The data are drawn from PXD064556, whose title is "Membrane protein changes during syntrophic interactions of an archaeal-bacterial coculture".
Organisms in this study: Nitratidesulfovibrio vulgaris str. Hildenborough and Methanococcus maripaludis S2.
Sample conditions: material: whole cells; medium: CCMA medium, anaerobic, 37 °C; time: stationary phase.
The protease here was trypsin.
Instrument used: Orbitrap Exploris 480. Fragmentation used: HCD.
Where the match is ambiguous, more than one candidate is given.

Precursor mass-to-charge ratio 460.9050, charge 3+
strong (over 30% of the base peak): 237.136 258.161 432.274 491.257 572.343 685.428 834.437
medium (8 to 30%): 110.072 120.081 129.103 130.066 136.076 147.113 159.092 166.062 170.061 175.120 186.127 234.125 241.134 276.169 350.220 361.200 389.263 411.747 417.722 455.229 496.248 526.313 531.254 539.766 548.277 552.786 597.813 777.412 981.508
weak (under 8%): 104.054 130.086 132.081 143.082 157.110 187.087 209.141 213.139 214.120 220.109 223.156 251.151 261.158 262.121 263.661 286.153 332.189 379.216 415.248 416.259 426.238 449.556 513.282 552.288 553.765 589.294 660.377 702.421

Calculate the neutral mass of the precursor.
1379.693 Da, i.e. (m/z − 1.00728) × 3.

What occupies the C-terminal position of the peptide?
Arginine, R.

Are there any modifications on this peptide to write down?
No, there is none to report.

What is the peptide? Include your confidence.
* WVNFGGGHHITR 99%

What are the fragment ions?
immonium H at 110.072, immonium F at 120.081, y1-H2O at 157.110, immonium W at 159.092, y1 at 175.120, a2 at 258.161, int. FGG at 262.121, y4^2+ at 263.661, y2 at 276.169, b2 at 286.153, y5^2+ at 332.189, y8^2+ at 417.722, prec-NH3^3+ at 455.229, y9^2+ at 491.257, y4 at 526.313, y10-NH3^2+ at 539.766, y10^2+ at 548.277, y11-NH3^2+ at 589.294, y11^2+ at 597.813, y7 at 777.412, y8 at 834.437, y9 at 981.508

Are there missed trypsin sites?
No missed cleavages.

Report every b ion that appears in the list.
b2.

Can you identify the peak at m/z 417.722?
m/z 417.722 is due to y8^2+, that is, the last 8 residues (GGGHHITR), charge 2+.